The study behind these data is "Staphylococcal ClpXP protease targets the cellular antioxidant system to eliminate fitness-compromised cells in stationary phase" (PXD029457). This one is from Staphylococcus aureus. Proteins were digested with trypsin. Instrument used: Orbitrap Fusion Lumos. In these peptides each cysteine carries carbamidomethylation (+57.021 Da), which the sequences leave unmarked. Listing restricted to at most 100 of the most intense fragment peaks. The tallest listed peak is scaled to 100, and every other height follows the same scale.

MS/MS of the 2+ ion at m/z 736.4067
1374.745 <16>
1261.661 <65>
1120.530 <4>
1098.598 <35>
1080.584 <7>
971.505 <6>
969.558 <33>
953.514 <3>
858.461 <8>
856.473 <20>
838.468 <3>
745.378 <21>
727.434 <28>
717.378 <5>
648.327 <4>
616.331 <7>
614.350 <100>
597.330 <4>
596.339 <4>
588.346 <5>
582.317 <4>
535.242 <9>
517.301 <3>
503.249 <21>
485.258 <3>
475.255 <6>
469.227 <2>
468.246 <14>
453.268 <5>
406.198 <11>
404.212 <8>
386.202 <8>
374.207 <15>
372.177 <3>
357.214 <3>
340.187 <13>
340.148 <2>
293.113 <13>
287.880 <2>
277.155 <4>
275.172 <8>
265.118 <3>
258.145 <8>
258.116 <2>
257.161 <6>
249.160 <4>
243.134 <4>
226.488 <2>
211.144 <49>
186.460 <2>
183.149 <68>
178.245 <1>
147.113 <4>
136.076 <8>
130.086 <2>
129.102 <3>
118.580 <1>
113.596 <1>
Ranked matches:
* PLYELELPLEQK: 99%
Mods: none | Molecular formula: C69H110N14O21 | Theoretical neutral mass: 1470.7970 Da | Bond coverage: 11 of 11 | Source protein: Formate--tetrahydrofolate ligase (fhs, Q99TD2) | Protein positions: 435-446 | Organism: Staphylococcus aureus | Neutral mass: 1470.799 Da
Explained peaks: 614.35 y5 | 183.15 a2 | 1261.66 y10 | 211.14 b2 | 1098.60 y9 | 969.56 y8 | 727.43 y6 | 745.38 b6 | 503.25 b4 | 856.47 y7 | 1374.75 y11 | 374.21 b3 | 468.25 internal-PLEQ | 340.19 internal-ELP | 293.11 internal-YE | 406.20 internal-LYE | 535.24 internal-YELE | 404.21 y3 | 258.15 y2-NH3 | 136.08 immonium Y | 275.17 y2 | 386.20 y3-H2O | 858.46 b7 | 1080.58 y9-H2O | 616.33 b5 | 257.16 y2-H2O | 475.26 a4 | 717.38 a6 | 453.27 internal-LELP | 596.34 y5-H2O | 249.16 internal-LY-CO | 147.11 y1 | 277.16 internal-LY | 243.13 internal-EL | 597.33 y5-NH3 | 838.47 y7-H2O | 265.12 internal-YE-CO | 372.18 internal-ELE | 129.10 y1-H2O | 485.26 internal-ELEL | 517.30 y4 | 130.09 y1-NH3